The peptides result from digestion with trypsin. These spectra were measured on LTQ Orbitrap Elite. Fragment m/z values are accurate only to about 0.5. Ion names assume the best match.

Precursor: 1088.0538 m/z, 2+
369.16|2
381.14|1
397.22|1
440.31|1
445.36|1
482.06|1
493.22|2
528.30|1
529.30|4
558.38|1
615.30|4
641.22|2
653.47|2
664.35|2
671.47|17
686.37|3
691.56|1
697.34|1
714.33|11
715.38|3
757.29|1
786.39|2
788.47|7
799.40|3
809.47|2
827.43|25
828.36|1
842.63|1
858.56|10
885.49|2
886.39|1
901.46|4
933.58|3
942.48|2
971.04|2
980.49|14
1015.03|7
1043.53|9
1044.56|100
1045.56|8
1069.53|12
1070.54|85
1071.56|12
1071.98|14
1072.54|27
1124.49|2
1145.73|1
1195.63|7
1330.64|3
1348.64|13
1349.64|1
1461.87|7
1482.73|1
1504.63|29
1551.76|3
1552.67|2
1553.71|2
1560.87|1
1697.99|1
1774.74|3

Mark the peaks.
y4 at 445.36, y6 +PE at 671.47, y9 +GHD at 980.49, y13 at 1348.64, y14 +I at 1461.87, b5 at 615.30, b6 +V at 714.33, b7 +I at 827.43, b11 at 1195.63, b14 +GHD at 1504.63, b17++ +PEA at 901.46, b19++ +VK at 1015.03, y13-H2O at 1330.64, y17-H2O++ at 933.58, y19-H2O++ at 1043.53, b7-H2O at 809.47, a6 at 686.37, a7 at 799.40, b6 M+1 at 715.38, b7 M+1 at 828.36, y13 M+1 at 1349.64

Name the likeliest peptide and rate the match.
AYGWHVIPGVDGHDPEAVKK [confident]